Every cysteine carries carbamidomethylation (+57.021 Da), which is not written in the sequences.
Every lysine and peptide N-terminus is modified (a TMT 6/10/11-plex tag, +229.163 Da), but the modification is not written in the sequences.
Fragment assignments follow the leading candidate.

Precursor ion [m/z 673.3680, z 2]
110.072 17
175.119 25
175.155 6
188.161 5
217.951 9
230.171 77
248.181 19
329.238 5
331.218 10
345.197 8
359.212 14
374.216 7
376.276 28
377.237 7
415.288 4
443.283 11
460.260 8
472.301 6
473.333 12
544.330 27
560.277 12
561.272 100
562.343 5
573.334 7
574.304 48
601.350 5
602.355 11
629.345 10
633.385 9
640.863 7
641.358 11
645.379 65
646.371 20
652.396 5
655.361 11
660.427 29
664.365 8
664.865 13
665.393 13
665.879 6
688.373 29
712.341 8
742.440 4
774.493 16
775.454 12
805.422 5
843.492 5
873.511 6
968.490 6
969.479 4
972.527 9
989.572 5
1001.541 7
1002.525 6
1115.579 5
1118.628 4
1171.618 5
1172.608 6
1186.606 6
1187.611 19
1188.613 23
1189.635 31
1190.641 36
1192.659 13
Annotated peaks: [(175.119, "y1"), (374.216, "y3"), (1001.541, "y9"), (345.197, "b1"), (629.345, "b4"), (742.440, "b5"), (843.492, "b6"), (972.527, "b7"), (1171.618, "b9"), (601.350, "a4"), (664.365, "parent-H2O^2+"), (664.865, "parent-NH3^2+"), (230.171, "whole tag")]
Sequences that fit:
1) DLGNLTEAQR, probability 0.90
Modifications: only the fixed ones | Formula: C53[13C]4H97N16[15N]O20 | Theoretical neutral mass: 1344.7200 Da | Mass error: +1.1 ppm | Explained intensity: 19% | Cleavages seen: 6 of 9 | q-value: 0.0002 | Species: Rattus norvegicus

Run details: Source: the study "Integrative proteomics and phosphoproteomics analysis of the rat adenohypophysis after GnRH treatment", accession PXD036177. This sample is of Rattus norvegicus origin. Recorded for this sample: material: adenohypophysis; multiplexed conditions: negative control and GnRH (gonadorelin) treated. Digestion protease: trypsin. Fragmentation: HCD; instrument: Q Exactive HF.